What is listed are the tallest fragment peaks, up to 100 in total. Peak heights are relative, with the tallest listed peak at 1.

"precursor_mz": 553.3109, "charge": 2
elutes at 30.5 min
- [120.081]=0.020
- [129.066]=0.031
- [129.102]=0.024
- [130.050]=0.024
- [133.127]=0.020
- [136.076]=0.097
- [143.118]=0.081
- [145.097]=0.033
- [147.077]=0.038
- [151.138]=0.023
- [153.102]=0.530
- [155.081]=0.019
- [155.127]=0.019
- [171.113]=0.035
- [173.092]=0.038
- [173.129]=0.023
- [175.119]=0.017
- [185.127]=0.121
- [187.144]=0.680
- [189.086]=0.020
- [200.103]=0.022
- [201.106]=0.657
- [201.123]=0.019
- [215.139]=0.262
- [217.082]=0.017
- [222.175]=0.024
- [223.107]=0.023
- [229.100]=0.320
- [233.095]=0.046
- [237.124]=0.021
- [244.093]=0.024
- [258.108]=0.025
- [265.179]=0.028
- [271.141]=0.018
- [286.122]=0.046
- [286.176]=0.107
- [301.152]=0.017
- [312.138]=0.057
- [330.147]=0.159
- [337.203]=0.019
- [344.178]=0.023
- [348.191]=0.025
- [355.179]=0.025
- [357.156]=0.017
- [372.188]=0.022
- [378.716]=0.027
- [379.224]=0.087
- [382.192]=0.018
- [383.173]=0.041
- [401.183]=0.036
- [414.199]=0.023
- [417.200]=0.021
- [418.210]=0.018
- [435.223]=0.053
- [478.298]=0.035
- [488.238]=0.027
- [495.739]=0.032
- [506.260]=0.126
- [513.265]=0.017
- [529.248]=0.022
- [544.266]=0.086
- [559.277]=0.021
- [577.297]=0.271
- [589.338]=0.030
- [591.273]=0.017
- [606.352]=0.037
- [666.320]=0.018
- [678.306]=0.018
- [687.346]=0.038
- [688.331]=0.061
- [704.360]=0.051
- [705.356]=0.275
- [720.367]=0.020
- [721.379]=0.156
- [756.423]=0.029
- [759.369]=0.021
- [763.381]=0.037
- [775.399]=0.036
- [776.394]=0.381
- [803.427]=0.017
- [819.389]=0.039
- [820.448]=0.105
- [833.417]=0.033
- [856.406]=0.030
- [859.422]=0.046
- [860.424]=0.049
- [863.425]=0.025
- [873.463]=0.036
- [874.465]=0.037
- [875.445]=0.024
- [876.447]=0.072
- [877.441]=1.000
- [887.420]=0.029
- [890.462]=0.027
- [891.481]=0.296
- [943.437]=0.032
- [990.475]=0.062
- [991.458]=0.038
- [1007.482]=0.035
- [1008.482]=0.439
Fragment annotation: y1 151.138; y3 265.179; y4 379.224; y5 478.298; y6 606.352; y7 721.379; y8 820.448; y9 891.481; b2 215.139; b3 286.176; y1-H2O 133.127; y7-NH3 704.360; y8-NH3 803.427; y9-H2O 873.463; y9-NH3 874.465; a2 187.144; internal VNG 271.141; internal AVDQ 414.199
First choice: TLAVDQVNGGK[Label:2H(4)]
Chance of being right: 99%
PTMs: a SILAC label on K11 | Theoretical neutral mass: 1104.6077 Da | Matched intensity: 24% | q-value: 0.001 | Species: Homo sapiens

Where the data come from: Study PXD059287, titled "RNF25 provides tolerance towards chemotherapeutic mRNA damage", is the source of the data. Sample: Homo sapiens. Recorded for this sample: strain: HAP1; material: cells; dose: 5 µM; time: 4 hours; extract: diGly (ubiquitin remnant) peptide enrichment. The proteins were cleaved with trypsin. Run on Q Exactive Plus, fragmented with HCD.